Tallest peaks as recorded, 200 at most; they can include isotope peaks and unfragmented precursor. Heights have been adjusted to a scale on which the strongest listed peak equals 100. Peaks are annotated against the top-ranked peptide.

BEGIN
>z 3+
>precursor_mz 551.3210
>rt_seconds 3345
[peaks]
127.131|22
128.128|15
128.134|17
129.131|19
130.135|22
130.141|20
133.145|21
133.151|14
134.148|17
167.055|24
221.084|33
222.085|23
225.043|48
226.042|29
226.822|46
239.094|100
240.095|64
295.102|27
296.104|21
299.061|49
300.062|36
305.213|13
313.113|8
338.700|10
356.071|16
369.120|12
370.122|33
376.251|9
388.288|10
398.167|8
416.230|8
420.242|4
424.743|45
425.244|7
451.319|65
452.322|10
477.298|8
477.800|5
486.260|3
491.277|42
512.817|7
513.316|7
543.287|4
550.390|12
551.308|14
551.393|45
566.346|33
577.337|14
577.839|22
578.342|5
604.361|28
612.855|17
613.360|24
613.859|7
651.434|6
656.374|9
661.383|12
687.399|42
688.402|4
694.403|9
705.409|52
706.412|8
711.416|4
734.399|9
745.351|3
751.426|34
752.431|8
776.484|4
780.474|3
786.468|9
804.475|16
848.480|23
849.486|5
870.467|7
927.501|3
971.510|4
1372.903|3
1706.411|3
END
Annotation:
- 451.319: y1 +K[TMTpro]
- 566.346: y2 +D
- 694.403: y3 +Q
- 751.426: y4 +G
- 848.480: y5 +P
- 424.743: y5^2
- 376.251: b1 +[TMTpro]-A
- 491.277: b2 +D
- 604.361: b3 +I
- 705.409: b4 +T
- 804.475: b5 +V
- 338.700: y3-18^2
- 734.399: y4-17
- 416.230: y5-17^2
- 687.399: b4-18
- 786.468: b5-18
- 776.484: a5
- 398.167: int PGQD
- 305.213: cleaved tag
- 127.131: reporter ion
- 128.128: reporter ion
- 128.134: reporter ion
- 129.131: reporter ion
- 130.135: reporter ion
- 130.141: reporter ion
- 133.145: reporter ion
- 133.151: reporter ion
- 134.148: reporter ion
- 425.244: y5^2 iso1
- 452.322: y1 iso1
- 688.402: b4-18 iso1
- 706.412: b4 iso1
- 752.431: y4 iso1
- 849.486: y5 iso1
Top hit: [TMTpro]-ADITVPGQDK[TMTpro] - 99%
Modified residues: a TMTpro tag on the N-terminus and a TMTpro tag on K10 | Molecular formula: C60[13C]14H124N14[15N]4O23 | Mass error: -1.6 ppm | Bond coverage: 9 of 9 | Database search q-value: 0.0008 | Protein's organism: Bdellovibrio bacteriovorus | Precursor neutral mass: 1650.941 Da | Order not shown by the fragments: none

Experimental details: Sample species: Bdellovibrio bacteriovorus HD100. Recorded for this sample: strain: HD100 and K-12 MG1655; material: cell pellet; genotype: wild type; medium: Ca/HEPES buffer. Proteins were digested with trypsin. Spectra from Orbitrap Fusion Lumos.